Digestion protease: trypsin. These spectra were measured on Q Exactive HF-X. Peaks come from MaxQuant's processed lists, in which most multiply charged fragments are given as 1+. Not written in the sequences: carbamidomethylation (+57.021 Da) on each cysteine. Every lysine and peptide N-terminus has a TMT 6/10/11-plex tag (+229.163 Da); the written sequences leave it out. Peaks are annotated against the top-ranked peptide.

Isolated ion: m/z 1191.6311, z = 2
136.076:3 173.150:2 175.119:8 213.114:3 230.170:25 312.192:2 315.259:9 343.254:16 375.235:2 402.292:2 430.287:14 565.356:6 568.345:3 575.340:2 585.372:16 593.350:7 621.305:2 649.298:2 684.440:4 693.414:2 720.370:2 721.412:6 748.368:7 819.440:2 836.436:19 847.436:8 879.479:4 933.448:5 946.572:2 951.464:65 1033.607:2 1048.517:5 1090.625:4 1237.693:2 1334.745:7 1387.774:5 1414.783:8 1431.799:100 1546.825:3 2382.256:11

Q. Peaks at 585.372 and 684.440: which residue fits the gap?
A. The interval measures 99.068 and matches valine (V), residue mass 99.068.

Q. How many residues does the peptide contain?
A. The peptide is 19 residues long.

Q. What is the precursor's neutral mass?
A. First m/z − 1.00728, then × 2: 2381.248 Da.

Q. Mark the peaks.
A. 175.119 (y1 +R), 375.235 (y3 +TV), 585.372 (y5 +PI), 684.440 (y6 +V), 946.572 (y8 +YV), 1033.607 (y9 +S), 1090.625 (y10 +G), 1237.693 (y11 +F), 1334.745 (y12 +P), 1431.799 (y13 +P), 1546.825 (y14 +D), 343.254 (b1 +L), 430.287 (b2 +S), 593.350 (b3 +Y), 721.412 (b4 +Q), 836.436 (b5 +N(+0.98)), 951.464 (b6 +D), 1048.517 (b7 +P), 568.345 (y5-NH3), 1414.783 (y13-NH3), 575.340 (b3-H2O), 933.448 (b6-H2O), 315.259 (a1), 402.292 (a2), 565.356 (a3), 693.414 (a4), 2382.256 (p), 312.192 (internal-PIT), 649.298 (internal-PPFGSY), 136.076 (Y immonium), 230.170 (tag ion)

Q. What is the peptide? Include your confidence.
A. LSYQN(+0.98)DPPFGSYVVPITVR, probability 99%

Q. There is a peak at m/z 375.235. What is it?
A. The identity of the m/z 375.235 peak is y3: the last 3 residues (TVR), charge 1+.